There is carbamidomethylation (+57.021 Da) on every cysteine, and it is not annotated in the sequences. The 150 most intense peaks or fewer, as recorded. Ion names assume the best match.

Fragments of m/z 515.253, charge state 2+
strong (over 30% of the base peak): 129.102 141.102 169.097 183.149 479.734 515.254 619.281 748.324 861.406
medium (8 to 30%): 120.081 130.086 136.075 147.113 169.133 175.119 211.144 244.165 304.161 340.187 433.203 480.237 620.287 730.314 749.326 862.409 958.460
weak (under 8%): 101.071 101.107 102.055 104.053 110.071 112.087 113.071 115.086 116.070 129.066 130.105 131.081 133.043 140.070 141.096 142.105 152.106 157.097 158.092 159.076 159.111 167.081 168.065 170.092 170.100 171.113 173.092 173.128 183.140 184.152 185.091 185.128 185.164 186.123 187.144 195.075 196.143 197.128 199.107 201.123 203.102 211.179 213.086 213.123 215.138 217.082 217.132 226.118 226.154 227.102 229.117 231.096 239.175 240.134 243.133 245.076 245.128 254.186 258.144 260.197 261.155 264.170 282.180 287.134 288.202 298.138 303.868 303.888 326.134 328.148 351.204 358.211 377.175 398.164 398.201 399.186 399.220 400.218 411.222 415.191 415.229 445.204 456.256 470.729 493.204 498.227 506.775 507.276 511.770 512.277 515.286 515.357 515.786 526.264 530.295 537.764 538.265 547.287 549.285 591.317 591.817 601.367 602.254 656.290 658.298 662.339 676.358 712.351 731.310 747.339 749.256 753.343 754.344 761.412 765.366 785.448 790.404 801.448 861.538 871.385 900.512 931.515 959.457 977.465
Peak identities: y1+ = 175.119, y2+ = 304.161, y3+ = 433.203, y4+ = 619.281, y5+ = 748.324, y6+ = 861.406, y7+ = 958.460, y7++ = 479.734, b2+ = 169.097, b3+ = 282.180, b4+ = 411.222, y1-NH3+ = 158.092, y2-NH3+ = 287.134, y3-H2O+ = 415.191, y4-NH3+ = 602.254, y5-H2O+ = 730.314, y7-H2O++ = 470.729, b3-H2O+ = 264.170, a2+ = 141.102, a3+ = 254.186, precursor++ = 515.254, int PI-CO = 183.149, int PI = 211.144, int IQ[+0.9840]-CO = 215.138, int IQ[+0.9840] = 243.133, int PIQ[+0.9840] = 340.187, int PIQ[+0.9840]W = 526.264, Imm-E = 102.055, Imm-R-NH3 = 112.087, a2+ iso1 = 142.105, b2+ iso1 = 170.100, int PI-CO iso1 = 184.152, y7++ iso1 = 480.237, y4+ iso1 = 620.287, y5+ iso1 = 749.326, y6+ iso1 = 862.409, y7+ iso1 = 959.457
Best hit: APIQ[+0.9840]WEER
P(correct): 99%
Theoretical neutral mass: 1028.4927 Da; Bond coverage: 7 of 7; From protein: Isocitrate dehydrogenase [NAD] subunit alpha, mitochondrial (IDH3A, P50213); Species: Homo sapiens; Order not shown by the fragments: none

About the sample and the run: The sample was taken from Homo sapiens. Recorded for this sample: material: right atrium biopsy; clinical group: mitral valve regurgitation; fraction: 9. Enzyme: trypsin. MS instrument: Q Exactive | fragmentation: HCD.